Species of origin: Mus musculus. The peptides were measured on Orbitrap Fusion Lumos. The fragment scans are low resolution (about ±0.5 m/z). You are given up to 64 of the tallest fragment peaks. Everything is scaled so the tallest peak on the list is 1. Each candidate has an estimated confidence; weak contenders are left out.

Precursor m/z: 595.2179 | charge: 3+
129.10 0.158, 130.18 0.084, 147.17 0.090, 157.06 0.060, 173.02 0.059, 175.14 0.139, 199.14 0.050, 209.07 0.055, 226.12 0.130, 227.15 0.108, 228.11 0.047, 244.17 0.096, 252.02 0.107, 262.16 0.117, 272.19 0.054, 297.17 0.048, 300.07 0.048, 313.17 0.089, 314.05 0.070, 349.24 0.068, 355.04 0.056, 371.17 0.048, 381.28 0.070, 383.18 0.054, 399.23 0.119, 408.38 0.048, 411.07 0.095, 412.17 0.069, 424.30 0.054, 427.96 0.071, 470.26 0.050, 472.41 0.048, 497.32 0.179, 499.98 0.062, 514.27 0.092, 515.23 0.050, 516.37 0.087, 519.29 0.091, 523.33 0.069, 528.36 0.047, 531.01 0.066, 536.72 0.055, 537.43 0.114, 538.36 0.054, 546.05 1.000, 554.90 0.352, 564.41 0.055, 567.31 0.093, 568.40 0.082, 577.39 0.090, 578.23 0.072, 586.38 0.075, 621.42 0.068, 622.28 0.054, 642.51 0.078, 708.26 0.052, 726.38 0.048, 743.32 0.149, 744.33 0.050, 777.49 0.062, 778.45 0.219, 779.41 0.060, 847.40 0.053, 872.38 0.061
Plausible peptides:
- ENAEDS[+79.9663]DAETQDHSR, 95%
Mass error: -0.6 ppm
Matched intensity: 22%
Bonds covered: 6 of 14
Source protein: Oxysterol-binding protein-related protein 5 (Osbpl5, Q9ER64)
Position in protein: 306-320
Precursor neutral mass: 1782.632 Da
Residues whose order the peaks leave open: E1-A8, T10-Q11
Interpreted peaks: {"y1": 175.14, "b2-H2O": 226.12, "b2 or y2-H2O": 244.17, "y2": 262.16, "b3-H2O": 297.17, "y3-H2O": 381.28, "y3": 399.23, "y4-NH3": 497.32, "y4": 514.27, "y10-H3PO4++": 564.41, "b6-H2O": 708.26, "y6": 743.32, "y6 M+1": 744.33, "y7": 872.38}